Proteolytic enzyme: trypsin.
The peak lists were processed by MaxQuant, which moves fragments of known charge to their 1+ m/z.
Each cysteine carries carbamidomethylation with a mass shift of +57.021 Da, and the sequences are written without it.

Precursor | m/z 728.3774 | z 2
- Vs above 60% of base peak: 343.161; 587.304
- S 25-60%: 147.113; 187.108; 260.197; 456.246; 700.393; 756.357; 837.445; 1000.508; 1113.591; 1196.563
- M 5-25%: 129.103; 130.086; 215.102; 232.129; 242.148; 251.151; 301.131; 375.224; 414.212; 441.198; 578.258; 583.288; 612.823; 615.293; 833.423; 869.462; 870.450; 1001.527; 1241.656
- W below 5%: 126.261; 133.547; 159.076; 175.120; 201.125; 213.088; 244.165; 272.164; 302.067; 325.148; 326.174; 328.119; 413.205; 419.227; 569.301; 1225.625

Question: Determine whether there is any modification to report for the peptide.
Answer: None to report.

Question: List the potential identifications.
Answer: DVQLYHLPDDLK
Chance of being right: 99%
Competing matches: none

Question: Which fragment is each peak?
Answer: 147.113 [y1 +K], 260.197 [y2 +L], 375.224 [y3 +D], 587.304 [y5 +PD], 700.393 [y6 +L], 837.445 [y7 +H], 419.227 [y7++], 1000.508 [y8 +Y], 1113.591 [y9 +L], 1241.656 [y10 +Q], 215.102 [b2 +DV], 343.161 [b3 +Q], 456.246 [b4 +L], 756.357 [b6 +YH], 869.462 [b7 +L], 1196.563 [b10 +PDD], 129.103 [y1-H2O], 130.086 [y1-NH3], 569.301 [y5-H2O], 612.823 [y10-NH3++], 325.148 [b3-H2O], 187.108 [a2], 213.088 [int. PD], 242.148 [int. QL], 251.151 [int. HL], 301.131 [int. YH], 414.212 [int. LYH], 441.198 [int. LPDD]

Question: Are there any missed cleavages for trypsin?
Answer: None.

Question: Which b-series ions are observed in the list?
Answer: b2, b3, b4, b6, b7 and b10.

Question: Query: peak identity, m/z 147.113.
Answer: The ion observed at m/z 147.113 is y1. It represents the last residue (K), charge 1+.